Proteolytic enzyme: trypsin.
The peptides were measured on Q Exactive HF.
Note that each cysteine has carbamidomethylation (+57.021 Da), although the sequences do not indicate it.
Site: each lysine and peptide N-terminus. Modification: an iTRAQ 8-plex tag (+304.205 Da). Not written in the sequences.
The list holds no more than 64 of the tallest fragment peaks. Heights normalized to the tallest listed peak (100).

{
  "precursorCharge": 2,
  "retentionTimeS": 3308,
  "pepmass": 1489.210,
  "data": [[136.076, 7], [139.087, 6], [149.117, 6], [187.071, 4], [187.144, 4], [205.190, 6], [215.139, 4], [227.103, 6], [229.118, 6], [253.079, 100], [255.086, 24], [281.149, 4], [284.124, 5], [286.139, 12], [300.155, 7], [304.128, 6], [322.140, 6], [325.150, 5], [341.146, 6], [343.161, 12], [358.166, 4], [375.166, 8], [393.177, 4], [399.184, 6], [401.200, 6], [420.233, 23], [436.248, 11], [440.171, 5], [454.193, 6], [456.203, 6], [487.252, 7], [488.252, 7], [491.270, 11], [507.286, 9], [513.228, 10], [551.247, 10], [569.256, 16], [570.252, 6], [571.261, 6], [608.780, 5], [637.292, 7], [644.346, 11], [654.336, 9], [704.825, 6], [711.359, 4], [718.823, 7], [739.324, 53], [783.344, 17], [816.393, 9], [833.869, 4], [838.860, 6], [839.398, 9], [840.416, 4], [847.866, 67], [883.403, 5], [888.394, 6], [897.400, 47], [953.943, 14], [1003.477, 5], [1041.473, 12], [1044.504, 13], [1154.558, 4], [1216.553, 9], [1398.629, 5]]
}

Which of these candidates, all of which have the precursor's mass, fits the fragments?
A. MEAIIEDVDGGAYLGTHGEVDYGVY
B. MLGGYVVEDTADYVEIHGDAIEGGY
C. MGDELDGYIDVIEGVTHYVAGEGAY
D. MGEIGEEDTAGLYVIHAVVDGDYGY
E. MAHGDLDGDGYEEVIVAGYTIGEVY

Candidate E, MAHGDLDGDGYEEVIVAGYTIGEVY.

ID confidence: 0.99
Marked peaks: 136.076 (imm. Y), 281.149 (y2), 286.139 (GDL internal), 300.155 (IGE internal), 304.128 (GYT-H2O internal), 322.140 (GYT internal), 393.177 (AGYT internal), 401.200 (TIGE internal), 436.248 (b1), 507.286 (b2), 644.346 (b3), 783.344 (b12^2), 816.393 (b5), 838.860 (b13-H2O^2), 847.866 (b13^2), 888.394 (b14-H2O^2), 897.400 (b14^2), 953.943 (b15^2), 1003.477 (b16^2), 1044.504 (b7), 1216.553 (b9)